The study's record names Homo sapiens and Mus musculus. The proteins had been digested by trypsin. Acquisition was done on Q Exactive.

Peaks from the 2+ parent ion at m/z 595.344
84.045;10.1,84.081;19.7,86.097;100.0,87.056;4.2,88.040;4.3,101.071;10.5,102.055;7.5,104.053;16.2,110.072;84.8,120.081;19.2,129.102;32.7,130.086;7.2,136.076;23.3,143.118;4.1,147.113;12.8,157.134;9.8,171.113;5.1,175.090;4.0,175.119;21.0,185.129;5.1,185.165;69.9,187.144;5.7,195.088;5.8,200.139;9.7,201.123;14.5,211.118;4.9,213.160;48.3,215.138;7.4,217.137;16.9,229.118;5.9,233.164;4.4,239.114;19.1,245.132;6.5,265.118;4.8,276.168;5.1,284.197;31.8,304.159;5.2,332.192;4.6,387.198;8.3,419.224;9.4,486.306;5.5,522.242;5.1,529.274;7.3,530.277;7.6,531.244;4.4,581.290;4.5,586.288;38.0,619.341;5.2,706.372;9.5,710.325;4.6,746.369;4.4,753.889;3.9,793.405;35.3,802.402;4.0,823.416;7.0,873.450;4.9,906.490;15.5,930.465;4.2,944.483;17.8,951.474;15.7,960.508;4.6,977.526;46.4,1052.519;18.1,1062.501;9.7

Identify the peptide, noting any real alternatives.
#1 IVALSSSLSNAK | 99%

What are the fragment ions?
- 84.081: immonium K-17
- 86.097: immonium L/I
- 87.056: immonium N
- 129.102: y1-18
- 130.086: y1-17
- 143.118: internal-VA-28
- 147.113: y1
- 157.134: internal-AL-28
- 171.113: internal-VA
- 185.129: internal-AL
- 185.165: a2
- 200.139: y2-18
- 201.123: y2-17
- 213.160: b2
- 284.197: b3
- 332.192: y3
- 419.224: y4
- 619.341: y6
- 706.372: y7
- 793.405: y8
- 906.490: y9
- 960.508: y10-17
- 977.526: y10